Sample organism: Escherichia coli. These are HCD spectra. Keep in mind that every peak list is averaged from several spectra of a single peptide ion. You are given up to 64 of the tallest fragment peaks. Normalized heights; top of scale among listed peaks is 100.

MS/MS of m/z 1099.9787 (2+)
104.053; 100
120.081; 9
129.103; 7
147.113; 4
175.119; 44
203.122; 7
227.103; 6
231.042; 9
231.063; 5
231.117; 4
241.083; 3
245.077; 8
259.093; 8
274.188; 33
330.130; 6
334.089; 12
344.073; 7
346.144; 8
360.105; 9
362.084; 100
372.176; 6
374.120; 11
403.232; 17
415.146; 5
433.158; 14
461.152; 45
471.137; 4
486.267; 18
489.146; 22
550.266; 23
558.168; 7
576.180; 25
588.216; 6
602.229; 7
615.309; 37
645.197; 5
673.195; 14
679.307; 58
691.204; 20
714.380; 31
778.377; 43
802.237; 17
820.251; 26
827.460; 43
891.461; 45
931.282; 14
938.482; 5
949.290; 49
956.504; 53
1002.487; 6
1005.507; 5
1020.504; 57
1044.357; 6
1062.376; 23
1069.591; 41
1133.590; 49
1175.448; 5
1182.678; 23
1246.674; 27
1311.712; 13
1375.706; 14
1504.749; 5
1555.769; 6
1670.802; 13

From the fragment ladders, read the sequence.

Charge 2+ and m/z 1099.9787 put the neutral mass of the precursor at 2197.943 Da.

y-ion series, C-terminus onward, starting at 19.018 (water plus a proton):
y1 175.119: +156.101 = R
y2 274.188: +99.069 = V
y3 403.232: +129.044 = E
y4 550.266: +147.034 = M(+15.99)
y5 679.307: +129.041 = E
y6 778.377: +99.070 = V
y7 891.461: +113.084 = L/I
y8 1020.504: +129.043 = E
y9 1133.590: +113.086 = L/I
y10 1246.674: +113.084 = L/I
y11 1375.706: +129.032 = E
y12 1504.749: +129.043 = E
From the last y ion up to MH+: 694.20 = a gap that this step does not resolve

Sequence with mass gaps: [694.20]EELLELVEM(+15.99)EVR. Read L as L or I.

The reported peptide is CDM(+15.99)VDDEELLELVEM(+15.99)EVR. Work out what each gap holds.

CDM(+15.99)VDD weighs 694.194, for the gap of 694.20.
Whole peptide: calculated 2197.943 Da, measured 2197.943.

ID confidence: 99%
Ion assignments: 104.053 is imm M | 679.307 is y5 | 1020.504 is y8 | 956.504 is y8-CH4SO | 1133.590 is y9 | 891.461 is y7 | 175.119 is y1 | 778.377 is y6 | 827.460 is y7-CH4SO | 1069.591 is y9-CH4SO | 615.309 is y5-CH4SO | 274.188 is y2 | 714.380 is y6-CH4SO | 1246.674 is y10 | 550.266 is y4 | 1182.678 is y10-CH4SO | 489.146 is int DDEE | 486.267 is y4-CH4SO | 403.232 is y3 | 1375.706 is y11 | 1311.712 is y11-CH4SO | 1670.802 is y14-CH4SO | 374.120 is int DEE | 360.105 is int DDE | 259.093 is int EE | 245.077 is int DE | 372.176 is int EEL | 1002.487 is y8-H2O | 1555.769 is y13-CH4SO | 330.130 is int VDD | 231.063 is int DD | 1504.749 is y12 | 241.083 is int EE-H2O